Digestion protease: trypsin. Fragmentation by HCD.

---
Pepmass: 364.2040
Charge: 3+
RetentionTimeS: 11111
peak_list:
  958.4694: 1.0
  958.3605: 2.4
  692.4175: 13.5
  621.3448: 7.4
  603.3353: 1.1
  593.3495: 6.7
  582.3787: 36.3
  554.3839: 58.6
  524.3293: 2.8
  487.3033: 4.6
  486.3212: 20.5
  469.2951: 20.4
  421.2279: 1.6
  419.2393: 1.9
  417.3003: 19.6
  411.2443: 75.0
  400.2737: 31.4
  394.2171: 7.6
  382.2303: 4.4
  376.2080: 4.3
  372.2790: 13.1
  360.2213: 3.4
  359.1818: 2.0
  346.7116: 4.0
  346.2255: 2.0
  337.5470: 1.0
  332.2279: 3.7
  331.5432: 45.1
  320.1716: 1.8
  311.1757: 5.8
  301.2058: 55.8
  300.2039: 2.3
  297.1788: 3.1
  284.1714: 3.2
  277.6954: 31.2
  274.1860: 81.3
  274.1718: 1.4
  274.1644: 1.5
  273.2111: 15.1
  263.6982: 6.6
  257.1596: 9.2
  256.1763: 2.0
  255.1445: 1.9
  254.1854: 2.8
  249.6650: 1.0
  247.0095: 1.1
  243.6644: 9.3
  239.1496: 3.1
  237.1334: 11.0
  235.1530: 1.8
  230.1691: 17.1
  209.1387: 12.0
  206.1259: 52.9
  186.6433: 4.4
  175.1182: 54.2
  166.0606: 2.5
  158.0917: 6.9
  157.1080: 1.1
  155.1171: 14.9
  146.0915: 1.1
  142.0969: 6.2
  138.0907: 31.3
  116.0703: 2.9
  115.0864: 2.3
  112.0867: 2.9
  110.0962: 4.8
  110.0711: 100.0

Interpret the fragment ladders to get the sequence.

The precursor appears at m/z 364.2040 with charge 3+; its neutral mass is 1089.590 Da.

y-ion series, C-terminus onward, starting at 19.018 (water plus a proton):
y1 175.1182: +156.1004 = R
y2 274.1860: +99.0678 = V
y3 411.2443: +137.0583 = H
y4 524.3293: +113.0850 = L/I
Last y ion to MH+: 566.27 = a stretch of undetermined residues

b ions, from the N-terminus, starting at a proton (1.007):
b1 301.2058: +300.1985 = A with the terminal +229.16
b2 400.2737: +99.0679 = V

b 400.2737 plus y 524.3293 differs from the neutral mass plus two protons by 167.00 = S(+79.97)

The match is [TMT6plex]-AVS[Phospho]IHVR (calculated mass 1089.590 Da). The mass differences alone cannot distinguish L from I.

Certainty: firm
Labelled peaks:
- imm. H, 110.0711
- imm. R-NH3, 112.0867
- y1-H2O, 157.1080
- y1-NH3, 158.0917
- y1, 175.1182
- y3^2, 206.1259
- internal HV-CO, 209.1387
- whole tag, 230.1691
- internal HV, 237.1334
- y2-H2O, 256.1763
- y2-NH3, 257.1596
- a1, 273.2111
- y2, 274.1860
- y5-H3PO4^2, 297.1788
- b1, 301.2058
- precursor-H3PO4^3, 331.5432
- y6-H3PO4^2, 346.7116
- b5-H3PO4^2, 360.2213
- a2, 372.2790
- y3-NH3, 394.2171
- b2, 400.2737
- y3, 411.2443
- b3-H3PO4, 469.2951
- y4, 524.3293
- b4-H3PO4, 582.3787
- y5-H3PO4, 593.3495
- y6-H3PO4, 692.4175